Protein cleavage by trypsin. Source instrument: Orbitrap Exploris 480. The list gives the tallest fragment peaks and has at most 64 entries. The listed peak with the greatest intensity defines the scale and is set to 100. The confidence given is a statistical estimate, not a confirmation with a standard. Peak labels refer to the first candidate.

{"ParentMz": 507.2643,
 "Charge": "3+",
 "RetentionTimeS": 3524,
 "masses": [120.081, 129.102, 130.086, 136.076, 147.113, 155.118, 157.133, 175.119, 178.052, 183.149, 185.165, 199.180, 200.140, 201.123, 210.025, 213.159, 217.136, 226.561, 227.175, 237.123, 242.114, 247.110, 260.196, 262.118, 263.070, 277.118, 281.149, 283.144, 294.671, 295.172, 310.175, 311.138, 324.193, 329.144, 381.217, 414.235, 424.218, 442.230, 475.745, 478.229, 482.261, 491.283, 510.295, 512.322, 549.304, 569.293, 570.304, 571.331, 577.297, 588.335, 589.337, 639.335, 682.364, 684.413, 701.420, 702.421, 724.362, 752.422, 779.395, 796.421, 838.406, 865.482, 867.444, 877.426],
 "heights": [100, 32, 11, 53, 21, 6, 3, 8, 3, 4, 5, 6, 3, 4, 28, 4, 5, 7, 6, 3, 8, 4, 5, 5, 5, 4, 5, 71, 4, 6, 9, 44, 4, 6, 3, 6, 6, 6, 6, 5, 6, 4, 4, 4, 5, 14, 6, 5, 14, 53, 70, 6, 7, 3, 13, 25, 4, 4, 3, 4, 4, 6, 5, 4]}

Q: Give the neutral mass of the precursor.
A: That works out to 1518.771 Da: (m/z − 1.00728) × 3.

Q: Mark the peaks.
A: 120.08 [Imm-F]; 129.10 [y1-18]; 130.09 [y1-17]; 136.08 [Imm-Y]; 147.11 [y1]; 310.18 [y2]; 381.22 [y3]; 478.23 [b4]; 482.26 [y4]; 549.30 [a5]; 569.29 [y5]; 577.30 [b5]; 724.36 [b6]; 779.40 [y7-17]; 796.42 [y7]; 838.41 [b7]

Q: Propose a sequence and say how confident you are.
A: KYDAVFNLSTAYK
Confidence in the match: firm
Other contenders: n/a